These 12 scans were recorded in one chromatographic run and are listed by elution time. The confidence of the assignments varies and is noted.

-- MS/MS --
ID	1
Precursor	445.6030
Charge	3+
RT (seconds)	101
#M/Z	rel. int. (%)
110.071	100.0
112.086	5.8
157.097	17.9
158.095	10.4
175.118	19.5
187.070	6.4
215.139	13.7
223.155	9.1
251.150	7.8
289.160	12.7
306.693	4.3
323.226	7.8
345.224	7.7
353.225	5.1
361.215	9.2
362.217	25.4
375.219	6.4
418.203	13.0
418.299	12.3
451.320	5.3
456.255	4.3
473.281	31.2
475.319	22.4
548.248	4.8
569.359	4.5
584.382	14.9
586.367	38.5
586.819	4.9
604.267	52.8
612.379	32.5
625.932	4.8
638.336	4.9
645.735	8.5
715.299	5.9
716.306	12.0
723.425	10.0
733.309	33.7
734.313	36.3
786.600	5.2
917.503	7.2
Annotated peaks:
m/z 175.118: y1+ +R
m/z 345.224: y3+ +GL
m/z 473.281: y4+ +Q
m/z 586.367: y5+ +L
m/z 723.425: y6+ +H
m/z 362.217: y6++
m/z 917.503: y8+ +GH
m/z 418.299: b1+ +(tmtpro)-L
m/z 475.319: b2+ +G
m/z 612.379: b3+ +H
m/z 306.693: b3++
m/z 375.219: b4++ +H
m/z 158.095: y1-NH3+
m/z 456.255: y4-NH3+
m/z 584.382: a3+
m/z 223.155: internal HL-CO
m/z 251.150: internal HL
m/z 110.071: imm. H
m/z 112.086: imm. R-NH3
Rank 1: (tmtpro)-LGHHLQGLR 99%
Share of listed intensity explained: 58%
Source protein: Vacuolar protein sorting-associated protein 51 homolog (VPS51, Q9UID3)
Location: 407-415
Measured neutral mass: 1333.787 Da

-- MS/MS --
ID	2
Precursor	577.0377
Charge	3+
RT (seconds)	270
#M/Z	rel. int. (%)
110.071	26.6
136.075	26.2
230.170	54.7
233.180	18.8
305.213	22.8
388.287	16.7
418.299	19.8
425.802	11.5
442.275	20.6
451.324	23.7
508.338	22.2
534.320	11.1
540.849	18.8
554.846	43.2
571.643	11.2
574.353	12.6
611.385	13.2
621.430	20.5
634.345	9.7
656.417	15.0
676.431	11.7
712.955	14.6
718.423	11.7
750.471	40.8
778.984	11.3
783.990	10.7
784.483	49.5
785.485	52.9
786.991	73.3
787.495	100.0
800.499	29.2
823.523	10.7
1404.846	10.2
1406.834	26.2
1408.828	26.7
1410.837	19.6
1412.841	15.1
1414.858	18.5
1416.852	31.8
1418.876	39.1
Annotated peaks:
m/z 451.324: y1+ +K(tmtpro)
m/z 508.338: y2+ +G
m/z 621.430: y3+ +L
m/z 750.471: y4+ +E
m/z 656.417: y6++ +K(tmtpro)E
m/z 418.299: b1+ +(tmtpro)-L
m/z 425.802: b2++ +K(tmtpro)
m/z 554.846: b4++ +EE
m/z 611.385: b5++ +L
m/z 305.213: intact tag
Rank 1: (tmtpro)-LK(tmtpro)EELGK(tmtpro) 80%; or (tmtpro)-LK(tmtpro)EEIGK(tmtpro) 20%
Leucine and isoleucine cannot be told apart here.
Measured neutral mass: 1728.091 Da

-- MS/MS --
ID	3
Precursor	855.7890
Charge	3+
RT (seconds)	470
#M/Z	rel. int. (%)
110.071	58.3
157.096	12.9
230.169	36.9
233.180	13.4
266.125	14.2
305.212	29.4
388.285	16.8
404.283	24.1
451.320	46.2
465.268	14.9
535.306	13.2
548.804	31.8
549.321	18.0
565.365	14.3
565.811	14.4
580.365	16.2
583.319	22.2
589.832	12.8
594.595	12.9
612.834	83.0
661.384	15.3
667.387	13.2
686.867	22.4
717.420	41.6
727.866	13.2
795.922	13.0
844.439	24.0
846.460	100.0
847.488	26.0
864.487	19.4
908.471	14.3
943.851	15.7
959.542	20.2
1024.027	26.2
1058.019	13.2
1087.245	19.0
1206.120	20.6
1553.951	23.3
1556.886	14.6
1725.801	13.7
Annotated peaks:
m/z 451.320: y1+ +K(tmtpro)
m/z 580.365: y2+ +E
m/z 717.420: y3+ +H
m/z 864.487: y4+ +F
m/z 404.283: b1+ +(tmtpro)-V
m/z 661.384: b3+ +QE
m/z 846.460: b5+ +AN
m/z 959.542: b6+ +I
m/z 548.804: b7++ +H
m/z 612.834: b8++ +Q
m/z 1058.019: b15++
m/z 908.471: y12-H2O++
m/z 266.125: internal HQ
m/z 110.071: imm. H
m/z 305.212: intact tag
Rank 1: (tmtpro)-VQEANIHQFMAQFHEK(tmtpro) 99%
Share of listed intensity explained: 54%
Source protein: Ubiquitin conjugation factor E4 A (UBE4A, Q14139)
Location: 365-380
Measured neutral mass: 2564.345 Da

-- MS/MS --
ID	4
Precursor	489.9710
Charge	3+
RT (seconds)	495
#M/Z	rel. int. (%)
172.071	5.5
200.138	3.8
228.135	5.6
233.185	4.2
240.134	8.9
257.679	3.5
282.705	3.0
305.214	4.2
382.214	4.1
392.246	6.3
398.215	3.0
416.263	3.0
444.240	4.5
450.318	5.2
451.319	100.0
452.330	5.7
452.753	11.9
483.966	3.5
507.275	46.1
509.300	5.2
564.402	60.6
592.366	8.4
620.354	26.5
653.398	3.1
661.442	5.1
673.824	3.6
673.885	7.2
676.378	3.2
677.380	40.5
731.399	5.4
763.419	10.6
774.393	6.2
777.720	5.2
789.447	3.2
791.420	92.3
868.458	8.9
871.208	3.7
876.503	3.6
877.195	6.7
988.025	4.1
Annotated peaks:
m/z 451.319: y1+ +K(tmtpro)
m/z 564.402: y2+ +L
m/z 282.705: y2++
m/z 392.246: b1+ +(tmtpro)-S
m/z 507.275: b2+ +D
m/z 620.354: b3+ +L
m/z 677.380: b4+ +G
m/z 791.420: b5+ +N
m/z 416.263: y5-NH3++
m/z 774.393: b5-NH3+
m/z 592.366: a3+
m/z 483.966: parent-H2O+++
m/z 172.071: internal GN
m/z 200.138: internal NL-CO
m/z 228.135: internal NL
m/z 305.214: intact tag
Rank 1: (tmtpro)-SDLGNLLK(tmtpro) 99%
Share of listed intensity explained: 76%
Source protein: UDP-N-acetylglucosamine--peptide N-acetylglucosaminyltransferase 110 kDa subunit (OGT, O15294)
Location: 161-168
Measured neutral mass: 1466.891 Da

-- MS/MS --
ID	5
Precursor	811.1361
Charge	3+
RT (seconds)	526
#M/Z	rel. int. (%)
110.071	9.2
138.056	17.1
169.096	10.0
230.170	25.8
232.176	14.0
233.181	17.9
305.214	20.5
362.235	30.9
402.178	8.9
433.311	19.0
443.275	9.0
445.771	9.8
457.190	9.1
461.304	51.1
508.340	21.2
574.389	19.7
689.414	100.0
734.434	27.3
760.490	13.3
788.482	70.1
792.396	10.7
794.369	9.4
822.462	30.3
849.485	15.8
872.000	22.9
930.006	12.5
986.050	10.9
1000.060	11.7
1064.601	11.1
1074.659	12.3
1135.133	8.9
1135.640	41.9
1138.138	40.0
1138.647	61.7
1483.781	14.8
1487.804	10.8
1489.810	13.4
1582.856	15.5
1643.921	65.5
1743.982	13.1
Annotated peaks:
m/z 508.340: y2+ +GK(tmtpro)
m/z 734.434: y4+ +PE
m/z 445.771: y5++ +R
m/z 1074.659: y7+ +AI
m/z 1643.921: y12+
m/z 822.462: y12++
m/z 872.000: y13++ +V
m/z 986.050: y15++ +LD
m/z 362.235: b1+ +(tmtpro)-G
m/z 461.304: b2+ +V
m/z 574.389: b3+ +L
m/z 689.414: b4+ +D
m/z 788.482: b5+ +V
m/z 849.485: b13++
m/z 433.311: a2+
m/z 760.490: a5+
m/z 169.096: internal PA
m/z 402.178: internal C(cam)QI
m/z 305.214: intact tag
Rank 1: (tmtpro)-GVLDVPAC(cam)QIAIRPEGK(tmtpro) 99%
Share of listed intensity explained: 60%
Source protein: 1-phosphatidylinositol 4,5-bisphosphate phosphodiesterase gamma-1 (PLCG1, P19174)
Location: 874-890
Measured neutral mass: 2430.386 Da

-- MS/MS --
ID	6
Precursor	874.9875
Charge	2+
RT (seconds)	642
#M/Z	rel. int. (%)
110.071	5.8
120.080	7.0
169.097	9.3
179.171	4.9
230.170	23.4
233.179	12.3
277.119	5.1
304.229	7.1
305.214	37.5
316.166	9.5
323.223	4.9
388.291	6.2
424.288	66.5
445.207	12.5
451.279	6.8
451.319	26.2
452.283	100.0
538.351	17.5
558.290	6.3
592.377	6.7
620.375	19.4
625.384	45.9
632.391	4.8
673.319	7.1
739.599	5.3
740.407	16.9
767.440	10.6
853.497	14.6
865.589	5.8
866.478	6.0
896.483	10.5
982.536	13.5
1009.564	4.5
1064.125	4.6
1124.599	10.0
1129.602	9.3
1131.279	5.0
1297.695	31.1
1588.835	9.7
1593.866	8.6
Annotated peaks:
m/z 451.319: y1+ +K(tmtpro)
m/z 538.351: y2+ +S
m/z 625.384: y3+ +S
m/z 740.407: y4+ +D
m/z 853.497: y5+ +L
m/z 982.536: y6+ +E
m/z 1129.602: y7+ +F
m/z 1297.695: y9+ +PA
m/z 452.283: b1+ +(tmtpro)-F
m/z 620.375: b3+ +PA
m/z 767.440: b4+ +F
m/z 896.483: b5+ +E
m/z 1009.564: b6+ +L
m/z 1124.599: b7+ +D
m/z 424.288: a1+
m/z 592.377: a3+
m/z 866.478: parent-NH3++
m/z 169.097: internal PA
m/z 277.119: internal FE
m/z 316.166: internal PAF
m/z 445.207: internal PAFE
m/z 558.290: internal PAFEL
m/z 673.319: internal PAFELD
m/z 120.080: imm. F
m/z 305.214: intact tag
Rank 1: (tmtpro)-FPAFELDSSK(tmtpro) 99%
Share of listed intensity explained: 81%
Source protein: LanC-like protein 2 (LANCL2, Q9NS86)
Location: 439-448
Measured neutral mass: 1747.960 Da

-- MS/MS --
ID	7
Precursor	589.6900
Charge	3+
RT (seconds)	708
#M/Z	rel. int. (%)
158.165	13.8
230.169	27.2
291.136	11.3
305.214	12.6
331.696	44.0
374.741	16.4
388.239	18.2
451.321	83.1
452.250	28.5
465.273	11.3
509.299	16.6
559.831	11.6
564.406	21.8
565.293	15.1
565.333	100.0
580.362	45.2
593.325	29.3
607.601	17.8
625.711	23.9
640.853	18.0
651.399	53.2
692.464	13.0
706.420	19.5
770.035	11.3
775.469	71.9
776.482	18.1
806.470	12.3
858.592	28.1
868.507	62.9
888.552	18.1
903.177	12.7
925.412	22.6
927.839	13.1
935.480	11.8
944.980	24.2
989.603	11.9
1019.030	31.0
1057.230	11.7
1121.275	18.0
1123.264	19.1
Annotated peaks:
m/z 451.321: y1+ +K(tmtpro)
m/z 580.362: y2+ +E
m/z 651.399: y3+ +A
m/z 452.250: b1+ +(tmtpro)-M(ox)
m/z 565.333: b2+ +L
m/z 775.469: b4+ +PL
m/z 888.552: b5+ +L
m/z 305.214: intact tag
Rank 1: (tmtpro)-M(ox)LPLLEVAEK(tmtpro) 99%
Share of listed intensity explained: 39%
Source protein: Olfactomedin-like protein 3 (OLFML3, Q9NRN5)
Location: 62-71
Measured neutral mass: 1766.048 Da

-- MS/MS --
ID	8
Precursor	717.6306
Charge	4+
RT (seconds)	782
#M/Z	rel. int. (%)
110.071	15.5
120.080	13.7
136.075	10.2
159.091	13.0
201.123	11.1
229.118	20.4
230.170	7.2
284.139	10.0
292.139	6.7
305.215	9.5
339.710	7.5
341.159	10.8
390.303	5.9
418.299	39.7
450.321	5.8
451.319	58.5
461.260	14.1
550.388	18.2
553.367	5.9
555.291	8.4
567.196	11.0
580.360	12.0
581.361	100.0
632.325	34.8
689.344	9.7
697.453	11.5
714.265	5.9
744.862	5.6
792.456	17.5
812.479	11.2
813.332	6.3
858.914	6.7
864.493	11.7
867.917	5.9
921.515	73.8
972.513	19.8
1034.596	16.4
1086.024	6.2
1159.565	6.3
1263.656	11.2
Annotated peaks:
m/z 451.319: y1+ +K(tmtpro)
m/z 550.388: y2+ +V
m/z 697.453: y3+ +F
m/z 812.479: y4+ +D
m/z 972.513: y5+ +C(cam)
m/z 555.291: y6++ +H
m/z 1263.656: y8+ +PG
m/z 632.325: y8++
m/z 689.344: y9++ +N
m/z 867.917: y12++ +EVE
m/z 418.299: b1+ +(tmtpro)-L
m/z 581.361: b2+ +Y
m/z 864.493: b4+ +PW
m/z 921.515: b5+ +G
m/z 1034.596: b6+ +I
m/z 1086.024: b16++
m/z 1159.565: b17++ +F
m/z 744.862: y10-H2O++
m/z 858.914: y12-H2O++
m/z 390.303: a1+
m/z 553.367: a2+
m/z 201.123: internal VE-CO
m/z 229.118: internal VE
m/z 284.139: internal PW
m/z 292.139: internal PGH
m/z 341.159: internal PWG
m/z 567.196: internal PGHC(cam)D
m/z 714.265: internal PGHC(cam)DF
m/z 110.071: imm. H
m/z 120.080: imm. F
m/z 136.075: imm. Y
m/z 159.091: imm. W
m/z 305.215: intact tag
Rank 1: (tmtpro)-LYPWGIVEVENPGHC(cam)DFVK(tmtpro) 99%
Share of listed intensity explained: 90%
Source protein: Septin-4 (SEPTIN4, O43236)
Location: 364-382
Measured neutral mass: 2866.493 Da

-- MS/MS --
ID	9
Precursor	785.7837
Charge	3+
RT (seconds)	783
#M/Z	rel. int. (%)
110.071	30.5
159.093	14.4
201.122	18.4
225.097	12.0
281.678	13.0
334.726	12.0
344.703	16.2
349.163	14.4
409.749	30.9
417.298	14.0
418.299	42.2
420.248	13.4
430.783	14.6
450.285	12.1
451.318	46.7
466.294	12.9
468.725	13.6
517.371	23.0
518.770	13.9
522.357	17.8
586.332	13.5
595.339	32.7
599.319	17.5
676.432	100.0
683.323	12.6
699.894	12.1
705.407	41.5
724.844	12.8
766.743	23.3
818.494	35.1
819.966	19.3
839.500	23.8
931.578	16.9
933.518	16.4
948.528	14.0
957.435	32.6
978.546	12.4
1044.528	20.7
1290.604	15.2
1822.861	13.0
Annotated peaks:
m/z 451.318: y1+ +K(tmtpro)
m/z 676.432: y3+ +PQ
m/z 839.500: y4+ +Y
m/z 420.248: y4++
m/z 418.299: b1+ +(tmtpro)-I
m/z 705.407: b4+ +TAD
m/z 818.494: b5+ +L
m/z 931.578: b6+ +L
m/z 281.678: y2-NH3++
Rank 1: (tmtpro)-ITADLLSNGIDVYPQK(tmtpro) 90%
Share of listed intensity explained: 38%
Source protein: Septin-9 (SEPTIN9, Q9UHD8)
Location: 461-476
Measured neutral mass: 2354.329 Da

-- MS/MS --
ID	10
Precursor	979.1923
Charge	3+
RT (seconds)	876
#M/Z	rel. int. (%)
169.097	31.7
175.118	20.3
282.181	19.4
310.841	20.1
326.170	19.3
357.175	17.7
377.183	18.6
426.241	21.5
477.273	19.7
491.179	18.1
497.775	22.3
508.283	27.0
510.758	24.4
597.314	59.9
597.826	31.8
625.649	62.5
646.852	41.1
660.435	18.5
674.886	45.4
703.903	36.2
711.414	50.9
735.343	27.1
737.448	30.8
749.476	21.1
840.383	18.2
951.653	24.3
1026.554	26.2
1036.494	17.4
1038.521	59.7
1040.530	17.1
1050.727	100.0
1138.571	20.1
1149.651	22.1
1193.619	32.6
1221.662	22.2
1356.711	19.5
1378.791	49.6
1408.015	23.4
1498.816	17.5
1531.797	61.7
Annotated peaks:
m/z 175.118: y1+ +R
m/z 711.414: y5+
m/z 1038.521: y8+ +PDD
m/z 426.241: b4++
m/z 1193.619: b7+ +VQD
m/z 597.314: b7++
m/z 646.852: b8++ +V
m/z 510.758: y8-H2O++
m/z 282.181: internal LPA
m/z 491.179: internal PDDY
Rank 1: (tmtpro)-FRENVQDVLPALPNPDDYFLLR 90%
Share of listed intensity explained: 28%
Measured neutral mass: 2934.555 Da

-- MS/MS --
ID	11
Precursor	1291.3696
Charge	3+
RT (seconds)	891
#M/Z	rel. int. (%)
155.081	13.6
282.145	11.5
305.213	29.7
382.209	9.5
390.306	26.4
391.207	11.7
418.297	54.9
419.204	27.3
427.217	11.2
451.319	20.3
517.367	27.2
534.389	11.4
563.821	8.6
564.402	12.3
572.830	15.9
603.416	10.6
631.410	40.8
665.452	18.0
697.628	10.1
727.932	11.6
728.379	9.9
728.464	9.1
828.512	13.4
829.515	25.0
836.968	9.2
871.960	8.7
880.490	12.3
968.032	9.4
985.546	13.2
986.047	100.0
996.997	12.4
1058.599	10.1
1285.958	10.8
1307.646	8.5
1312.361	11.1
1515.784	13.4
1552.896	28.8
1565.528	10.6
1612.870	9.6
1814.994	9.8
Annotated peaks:
m/z 451.319: y1+ +K(tmtpro)
m/z 564.402: y2+ +L
m/z 665.452: y3+ +T
m/z 828.512: y4+ +Y
m/z 1058.599: y6+ +TE
m/z 1552.896: y11+
m/z 986.047: y15++
m/z 418.297: b1+ +(tmtpro)-I
m/z 517.367: b2+ +V
m/z 631.410: b3+ +N
m/z 728.464: b4+ +P
m/z 829.515: b5+ +T
m/z 836.968: y12-NH3++
m/z 880.490: y13-NH3++
m/z 390.306: a1+
m/z 603.416: a3+
m/z 282.145: internal PPS
m/z 382.209: internal PNGI
m/z 419.204: internal PPSH
m/z 427.217: internal PTLD
m/z 305.213: intact tag
Rank 1: (tmtpro)-IVNPTLDSLTLEWDPPSHPNGILTEYTLK(tmtpro) 90%
Share of listed intensity explained: 71%
Source protein: Neuronal cell adhesion molecule (NRCAM, Q92823)
Location: 960-988
Measured neutral mass: 3871.087 Da

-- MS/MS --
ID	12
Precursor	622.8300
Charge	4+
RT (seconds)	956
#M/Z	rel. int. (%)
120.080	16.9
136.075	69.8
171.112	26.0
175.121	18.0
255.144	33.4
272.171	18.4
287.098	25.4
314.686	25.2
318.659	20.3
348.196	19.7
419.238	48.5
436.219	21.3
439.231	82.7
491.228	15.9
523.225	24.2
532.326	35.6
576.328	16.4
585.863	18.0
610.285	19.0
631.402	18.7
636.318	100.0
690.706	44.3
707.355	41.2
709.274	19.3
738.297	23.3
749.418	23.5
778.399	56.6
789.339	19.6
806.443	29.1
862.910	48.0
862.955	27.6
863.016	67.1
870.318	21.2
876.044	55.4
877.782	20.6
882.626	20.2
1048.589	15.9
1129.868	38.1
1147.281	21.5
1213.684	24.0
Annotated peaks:
m/z 175.121: y1+ +R
m/z 272.171: y2+ +P
m/z 419.238: y3+ +F
m/z 532.326: y4+ +L
m/z 631.402: y5+ +V
m/z 806.443: y14++
m/z 636.318: b3+ +(tmtpro)-DTD
m/z 707.355: b4+ +A
m/z 778.399: b5+ +A
m/z 255.144: y2-NH3+
m/z 287.098: internal GDN
m/z 120.080: imm. F
m/z 136.075: imm. Y
Rank 1: (tmtpro)-DTDAAVGDNIGYITFVLFPR 90%
Share of listed intensity explained: 40%
Source protein: Actin-related protein 2/3 complex subunit 2 (ARPC2, O15144)
Location: 211-230
Measured neutral mass: 2487.291 Da

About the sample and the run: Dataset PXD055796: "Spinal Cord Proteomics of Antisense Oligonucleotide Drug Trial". The material is from Homo sapiens. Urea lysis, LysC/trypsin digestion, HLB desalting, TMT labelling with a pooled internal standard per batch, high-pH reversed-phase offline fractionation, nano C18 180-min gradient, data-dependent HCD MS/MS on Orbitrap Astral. Recorded for this sample: run type: fraction series; material: spinal cord tissue; extract: high-pH reversed-phase peptide fraction; fraction: 06. Protein cleavage by trypsin. Fragmentation by HCD; spectra measured on Orbitrap Astral.